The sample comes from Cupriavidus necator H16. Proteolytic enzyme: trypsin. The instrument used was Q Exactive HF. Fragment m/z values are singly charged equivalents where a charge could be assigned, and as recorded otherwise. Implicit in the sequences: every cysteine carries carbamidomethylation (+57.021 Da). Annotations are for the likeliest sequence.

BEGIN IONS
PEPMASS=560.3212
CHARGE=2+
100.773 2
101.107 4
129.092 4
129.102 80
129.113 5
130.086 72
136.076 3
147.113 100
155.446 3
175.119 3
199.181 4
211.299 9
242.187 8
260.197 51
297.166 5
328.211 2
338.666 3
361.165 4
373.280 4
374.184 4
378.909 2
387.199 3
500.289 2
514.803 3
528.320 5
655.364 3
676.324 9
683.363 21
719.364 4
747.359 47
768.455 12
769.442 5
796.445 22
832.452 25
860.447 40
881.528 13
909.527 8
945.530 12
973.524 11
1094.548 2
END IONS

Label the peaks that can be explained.
y1 +K 147.113, y2 +L 260.197, y3 +I 373.280, b3 +M[Oxidation]GR 361.165, b6 +PFA 676.324, b6^2 338.666, b7 +A 747.359, b7^2 374.184, b8 +I 860.447, b9 +L 973.524, y1-H2O 129.102, y1-NH3 130.086, y2-H2O 242.187, b3-CH4SO 297.166, b7-CH4SO 683.363, b8-CH4SO 796.445, b9-CH4SO 909.527, a7 719.364, a8 832.452, a9 945.530, precursor-CH4SO^2 528.320, internal PFAA 387.199, internal PFAAI 500.289, imm K 101.107, imm R 129.113

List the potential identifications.
1. M[Oxidation]GRPFAAILK (0.99)

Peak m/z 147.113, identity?
Ion y1 is the peak at m/z 147.113: the last residue (K), charge 1+.

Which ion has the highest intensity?
The ion y1 gives the peak at m/z 147.113; it corresponds to the last residue (K), charge 1+.